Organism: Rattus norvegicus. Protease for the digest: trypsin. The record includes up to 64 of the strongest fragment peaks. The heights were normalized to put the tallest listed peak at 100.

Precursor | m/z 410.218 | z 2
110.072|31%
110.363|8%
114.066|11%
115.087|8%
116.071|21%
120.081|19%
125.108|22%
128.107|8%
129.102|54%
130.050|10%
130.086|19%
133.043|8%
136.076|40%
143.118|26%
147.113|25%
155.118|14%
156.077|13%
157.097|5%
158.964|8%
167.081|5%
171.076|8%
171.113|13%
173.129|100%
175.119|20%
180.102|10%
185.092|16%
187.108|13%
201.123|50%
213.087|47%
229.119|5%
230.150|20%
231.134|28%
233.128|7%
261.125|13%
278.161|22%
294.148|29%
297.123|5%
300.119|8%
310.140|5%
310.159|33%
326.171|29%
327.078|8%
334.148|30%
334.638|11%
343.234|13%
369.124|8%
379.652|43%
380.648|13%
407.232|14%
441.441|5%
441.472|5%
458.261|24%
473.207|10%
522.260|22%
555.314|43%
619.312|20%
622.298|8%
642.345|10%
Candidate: LSPDLM[+15.9949]K [confident]
Molecular formula: C35H62N8O12S
Monoisotopic mass: 818.4208 Da
Explained intensity: 49%
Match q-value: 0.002
Measured neutral mass: 818.421 Da
Ions assigned:
129.102,y1-H2O
130.086,y1-NH3
147.113,y1
173.129,a2
201.123,b2
230.150,y2-CH4SO
278.161,y5-CH4SO 2+
294.148,y2
300.119,internal SPD
310.159,y5 2+
326.171,internal PDL
343.234,y3-CH4SO
407.232,y3
458.261,y4-CH4SO
473.207,internal PDLM[+15.9949]
522.260,y4
555.314,y5-CH4SO
619.312,y5
642.345,y6-CH4SO